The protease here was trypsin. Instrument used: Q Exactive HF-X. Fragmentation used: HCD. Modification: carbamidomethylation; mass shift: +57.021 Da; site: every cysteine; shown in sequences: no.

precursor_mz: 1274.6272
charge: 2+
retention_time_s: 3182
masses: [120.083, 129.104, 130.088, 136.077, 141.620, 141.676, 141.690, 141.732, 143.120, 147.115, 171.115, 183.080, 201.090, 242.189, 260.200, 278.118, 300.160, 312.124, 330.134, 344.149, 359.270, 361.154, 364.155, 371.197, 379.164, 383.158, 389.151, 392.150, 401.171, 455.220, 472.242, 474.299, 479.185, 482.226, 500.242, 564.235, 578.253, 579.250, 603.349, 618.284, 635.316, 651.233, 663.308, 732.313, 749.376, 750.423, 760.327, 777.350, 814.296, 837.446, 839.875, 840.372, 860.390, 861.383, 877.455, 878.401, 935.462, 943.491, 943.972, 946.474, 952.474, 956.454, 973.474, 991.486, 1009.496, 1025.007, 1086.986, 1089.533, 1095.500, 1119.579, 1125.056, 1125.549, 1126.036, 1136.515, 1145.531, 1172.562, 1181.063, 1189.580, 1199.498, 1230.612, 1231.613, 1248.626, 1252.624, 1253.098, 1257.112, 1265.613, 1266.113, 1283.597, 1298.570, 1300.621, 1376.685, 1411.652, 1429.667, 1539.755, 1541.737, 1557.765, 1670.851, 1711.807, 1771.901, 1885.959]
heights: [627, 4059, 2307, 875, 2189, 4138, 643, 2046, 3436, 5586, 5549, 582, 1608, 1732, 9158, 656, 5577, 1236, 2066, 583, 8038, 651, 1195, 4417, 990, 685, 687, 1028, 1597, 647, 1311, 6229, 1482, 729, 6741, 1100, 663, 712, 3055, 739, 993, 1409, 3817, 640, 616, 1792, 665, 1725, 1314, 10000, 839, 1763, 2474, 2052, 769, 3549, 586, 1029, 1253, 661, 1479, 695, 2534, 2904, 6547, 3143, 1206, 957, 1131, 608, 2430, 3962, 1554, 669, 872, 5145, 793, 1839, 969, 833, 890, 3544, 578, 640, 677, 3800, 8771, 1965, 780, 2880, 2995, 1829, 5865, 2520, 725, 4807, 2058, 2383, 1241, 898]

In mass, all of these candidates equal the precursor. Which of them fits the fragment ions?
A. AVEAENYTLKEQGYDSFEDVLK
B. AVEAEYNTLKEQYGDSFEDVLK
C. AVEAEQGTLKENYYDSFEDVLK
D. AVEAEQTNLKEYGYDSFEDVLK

Choose B, AVEAEYNTLKEQYGDSFEDVLK. b and y ions matched to peaks: 27 for A, 30 for B, 15 for C and 18 for D.

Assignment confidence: firm
Labelled peaks:
y1: 147.115
y2: 260.200
y3: 359.270
y4: 474.299
y7: 837.446
y8: 952.474
y9: 1009.496
y10: 1172.562
y11: 1300.621
y12: 1429.667
y13: 1557.765
y14: 1670.851
y15: 1771.901
y16: 1885.959
y17^2: 1025.007
y18^2: 1089.533
y19^2: 1125.056
y20^2: 1189.580
b2: 171.115
b3: 300.160
b4: 371.197
b5: 500.242
b6: 663.308
b7: 777.350
b8: 878.401
b9: 991.486
b10: 1119.579
b11: 1248.626
b12: 1376.685
b13: 1539.755
b15: 1711.807
b19^2: 1095.500
y1-H2O: 129.104
y1-NH3: 130.088
y2-H2O: 242.189
y11-NH3: 1283.597
y12-H2O: 1411.652
y15-H2O^2: 877.455
y20-NH3^2: 1181.063
b5-H2O: 482.226
b7-NH3: 760.327
b8-H2O: 860.390
b9-H2O: 973.474
b11-H2O: 1230.612
b19-NH3^2: 1086.986
b20-NH3^2: 1136.515
a2: 143.120
a6: 635.316
precursor-H2O^2: 1265.613
precursor-NH3^2: 1266.113
int(EA-H2O): 183.080
int(EA): 201.090
int(YN): 278.118
int(EAE-H2O): 312.124
int(EAE): 330.134
int(EDV): 344.149
int(YNT-H2O): 361.154
int(AEY): 364.155
int(YNT): 379.164
int(FED): 392.150
int(DSFE): 479.185
imm F: 120.083
imm Y: 136.077
y19^2+i: 1125.549
b11-H2O+i: 1231.613